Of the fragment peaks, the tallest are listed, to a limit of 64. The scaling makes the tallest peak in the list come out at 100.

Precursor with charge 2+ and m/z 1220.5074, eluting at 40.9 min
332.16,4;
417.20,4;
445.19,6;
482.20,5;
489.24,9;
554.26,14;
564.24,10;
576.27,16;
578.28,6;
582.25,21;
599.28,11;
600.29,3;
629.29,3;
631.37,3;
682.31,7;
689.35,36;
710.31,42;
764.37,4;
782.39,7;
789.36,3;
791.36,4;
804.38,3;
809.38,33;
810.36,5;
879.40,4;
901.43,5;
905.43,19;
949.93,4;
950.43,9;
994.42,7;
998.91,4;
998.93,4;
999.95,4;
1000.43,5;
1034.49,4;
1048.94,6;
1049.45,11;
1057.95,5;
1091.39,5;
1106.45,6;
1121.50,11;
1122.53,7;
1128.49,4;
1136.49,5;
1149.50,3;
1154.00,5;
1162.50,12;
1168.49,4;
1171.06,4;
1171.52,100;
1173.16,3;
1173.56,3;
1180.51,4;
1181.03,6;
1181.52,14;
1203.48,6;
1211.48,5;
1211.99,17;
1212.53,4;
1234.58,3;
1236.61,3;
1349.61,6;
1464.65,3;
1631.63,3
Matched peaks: 489.24 -> y4 | 576.27 -> y5 | 689.35 -> y6 | 804.38 -> y7 | 905.43 -> y8 | 1121.50 -> y10 | 1234.58 -> y11 | 1349.61 -> y12 | 1464.65 -> y13 | 1631.63 -> y14 | 1048.94 -> y18^2 | 1106.45 -> y19^2 | 445.19 -> b4 | 582.25 -> b5 | 710.31 -> b6 | 809.38 -> b7 | 1091.39 -> b9 | 999.95 -> y18-H3PO4^2 | 1154.00 -> y20-H2O^2 | 564.24 -> b5-H2O | 791.36 -> b7-H2O | 417.20 -> a4 | 682.31 -> a6 | 1171.52 -> p-H3PO4^2 | 1211.48 -> p-H2O^2 | 1211.99 -> p-NH3^2 | 482.20 -> internal DTHQ
Putative peptide: DLDTHQVS(ph)DDLSETDISNEAR - firm, 99%
PTMs: phosphorylation on S8
Chemical formula: C94H151N28O46P
Error: -3.0 ppm
Cleavages seen: 15 of 20
From protein: Rab effector MyRIP (MYRIP, Q8NFW9)
Organism: Homo sapiens
Observed mass: 2439.000 Da
Stretches of unproven order: D1-L2, S12-E13, N18-R21

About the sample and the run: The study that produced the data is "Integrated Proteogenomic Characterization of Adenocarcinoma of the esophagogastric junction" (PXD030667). The biological source of the sample is Homo sapiens. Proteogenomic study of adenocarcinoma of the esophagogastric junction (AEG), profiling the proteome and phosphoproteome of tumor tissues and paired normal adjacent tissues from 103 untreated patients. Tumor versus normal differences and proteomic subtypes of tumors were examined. The peptides come from proteins digested with trypsin. These spectra were measured on autoflex.